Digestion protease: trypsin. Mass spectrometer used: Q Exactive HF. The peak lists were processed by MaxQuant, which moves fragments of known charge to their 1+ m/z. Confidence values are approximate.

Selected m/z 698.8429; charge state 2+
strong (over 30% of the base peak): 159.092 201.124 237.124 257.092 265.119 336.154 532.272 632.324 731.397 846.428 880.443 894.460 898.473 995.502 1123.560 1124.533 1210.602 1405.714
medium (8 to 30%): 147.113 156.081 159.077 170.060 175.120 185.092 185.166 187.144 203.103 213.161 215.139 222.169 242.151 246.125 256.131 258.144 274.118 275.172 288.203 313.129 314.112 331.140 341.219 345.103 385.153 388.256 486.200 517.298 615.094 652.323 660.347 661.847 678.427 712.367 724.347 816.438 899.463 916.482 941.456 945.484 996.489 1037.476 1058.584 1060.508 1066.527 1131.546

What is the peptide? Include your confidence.
WSGATYVDELQK
Confidence: 0.99

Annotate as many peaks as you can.
W immonium 159.092, y11 1210.602, y10 1123.560, y7 894.460, y8 995.502, y6 731.397, y5 632.324, ATY internal 336.154, b3-H2O 313.129, b3 331.140, y2-NH3 258.144, y3 388.256, y4 517.298, y2 275.172, b2 274.118, y9 1066.527, y1 147.113, a2 246.125

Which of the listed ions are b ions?
b2 and b3.